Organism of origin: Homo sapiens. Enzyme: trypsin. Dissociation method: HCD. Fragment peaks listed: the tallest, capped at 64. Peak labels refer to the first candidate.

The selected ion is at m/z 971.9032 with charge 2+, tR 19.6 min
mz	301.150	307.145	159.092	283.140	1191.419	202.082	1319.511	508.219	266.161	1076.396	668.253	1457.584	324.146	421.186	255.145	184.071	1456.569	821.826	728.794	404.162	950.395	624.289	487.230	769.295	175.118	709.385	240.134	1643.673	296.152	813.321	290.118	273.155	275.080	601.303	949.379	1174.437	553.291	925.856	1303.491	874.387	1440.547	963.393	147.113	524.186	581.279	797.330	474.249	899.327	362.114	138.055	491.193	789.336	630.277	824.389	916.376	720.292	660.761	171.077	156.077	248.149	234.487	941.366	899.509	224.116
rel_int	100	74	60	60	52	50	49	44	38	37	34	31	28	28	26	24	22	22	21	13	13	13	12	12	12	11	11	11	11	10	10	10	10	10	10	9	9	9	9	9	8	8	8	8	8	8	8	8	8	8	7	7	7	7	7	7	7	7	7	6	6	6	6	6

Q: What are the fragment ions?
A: 147.113 y1; 159.092 Imm-W; 184.071 b2-H2O; 202.082 b2; 266.161 int HK; 273.155 a3; 275.080 int NC(cam); 283.140 b3-H2O; 290.118 y2-NH3; 296.152 int WH-CO; 301.150 b3; 307.145 y2; 324.146 int WH; 362.114 int C(cam)SN; 404.162 y3-NH3; 421.186 y3; 487.230 b4; 491.193 y4-NH3; 508.219 y4; 624.289 b5; 668.253 y5; 728.794 y11^2; 769.295 y6; 813.321 y12-NH3^2; 821.826 y12^2; 899.327 y7-NH3; 916.376 y7; 963.393 parent-NH3^2; 1076.396 y8; 1191.419 y9; 1319.511 y10; 1456.569 y11; 1457.584 y11 iso1

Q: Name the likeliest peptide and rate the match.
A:
1. (carb)-GTVWHKDC(cam)FTC(cam)SNC(cam)K - 0.99